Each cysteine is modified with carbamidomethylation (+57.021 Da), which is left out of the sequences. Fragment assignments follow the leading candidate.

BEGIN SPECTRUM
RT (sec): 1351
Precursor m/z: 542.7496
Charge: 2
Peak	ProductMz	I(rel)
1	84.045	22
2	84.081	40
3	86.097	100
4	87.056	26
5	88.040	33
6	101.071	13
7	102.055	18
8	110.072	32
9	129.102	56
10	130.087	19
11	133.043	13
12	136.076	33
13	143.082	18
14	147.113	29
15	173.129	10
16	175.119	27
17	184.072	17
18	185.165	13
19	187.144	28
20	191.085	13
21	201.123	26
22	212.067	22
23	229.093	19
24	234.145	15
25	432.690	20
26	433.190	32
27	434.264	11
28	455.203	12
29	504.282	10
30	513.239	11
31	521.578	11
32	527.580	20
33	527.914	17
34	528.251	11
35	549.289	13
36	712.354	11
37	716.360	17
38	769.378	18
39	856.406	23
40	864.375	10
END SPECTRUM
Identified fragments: Imm-L/I (86.097), y1-H2O+ (129.102), Imm-K-NH3 (84.081), Imm-D (88.040), Imm-Y (136.076), y1+ (147.113), a1+ (87.056), y8+ (856.406), b2-NH3+ (212.067), b2+ (229.093), y1-NH3+ (130.087), y7+ (769.378), y2+ (234.145), y5+ (549.289), y6+ (712.354), y4+ (434.264)
Sequence: NNSGYDSLSK - confident
Formula: C44H69N13O19
Precursor mass error: +1.3 ppm
Source protein: Uncharacterized protein (GL50803_00112112, A8BPL1)
Protein's organism: Giardia intestinalis
Measured neutral mass: 1083.485 Da

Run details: The sample was prepared from Giardia lamblia ATCC 50803. Experimental condition: material: trophozoite cells; medium: TYI-S-33; strain: WB-C6; genotype: parental, metronidazole sensitive. Cleavage enzyme: trypsin. MS/MS on Q Exactive Plus, fragmentation by HCD.